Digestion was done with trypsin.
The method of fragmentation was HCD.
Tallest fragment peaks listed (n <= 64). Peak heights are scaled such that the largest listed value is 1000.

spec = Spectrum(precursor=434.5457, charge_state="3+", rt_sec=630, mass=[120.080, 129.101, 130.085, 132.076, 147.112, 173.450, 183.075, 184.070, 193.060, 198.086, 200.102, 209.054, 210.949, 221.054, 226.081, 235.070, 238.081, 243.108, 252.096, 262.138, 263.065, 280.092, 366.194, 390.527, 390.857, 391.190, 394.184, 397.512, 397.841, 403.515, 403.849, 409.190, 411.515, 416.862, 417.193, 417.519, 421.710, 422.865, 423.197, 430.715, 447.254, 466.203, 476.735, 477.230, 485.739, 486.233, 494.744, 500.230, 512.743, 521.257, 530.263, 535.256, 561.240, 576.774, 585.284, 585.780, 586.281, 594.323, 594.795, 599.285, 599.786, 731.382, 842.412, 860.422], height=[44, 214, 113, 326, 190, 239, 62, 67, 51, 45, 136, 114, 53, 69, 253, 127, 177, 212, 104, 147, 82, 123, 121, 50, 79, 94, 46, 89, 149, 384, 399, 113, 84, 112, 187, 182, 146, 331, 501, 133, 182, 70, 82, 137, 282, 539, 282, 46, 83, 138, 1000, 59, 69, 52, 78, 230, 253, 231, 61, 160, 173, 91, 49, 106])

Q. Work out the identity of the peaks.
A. 147.112 is y1 +K, 262.138 is y2 +D, 447.254 is y4 +GK, 594.323 is y5 +F, 731.382 is y6 +H, 366.194 is y6^2+, 860.422 is y7 +E, 430.715 is y7^2+, 494.744 is y8^2+ +Q, 530.263 is y9^2+ +A, 243.108 is b2 +NQ, 129.101 is y1-18, 130.085 is y1-17, 842.412 is y7-18, 421.710 is y7-18^2+, 485.739 is y8-18^2+, 486.233 is y8-17^2+, 521.257 is y9-18^2+, 585.284 is y10-18^2+, 585.780 is y10-17^2+, 226.081 is b2-17, 200.102 is QA internal, 466.203 is AQEH internal, 120.080 is F immonium, 586.281 is y10-17^2+ 13C

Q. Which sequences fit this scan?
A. NQAQEHFGKDK
ID confidence: 0.99

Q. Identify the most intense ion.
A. For m/z 530.263, the assignment is y9^2+: the last 9 residues (AQEHFGKDK), charge 2+.

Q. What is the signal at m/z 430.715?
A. The annotation at m/z 430.715 is y7^2+, which stands for the last 7 residues (EHFGKDK), charge 2+.

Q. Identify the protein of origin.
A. Serotransferrin (TF, P02787, Homo sapiens), residues 287 to 297.

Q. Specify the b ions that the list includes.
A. b2.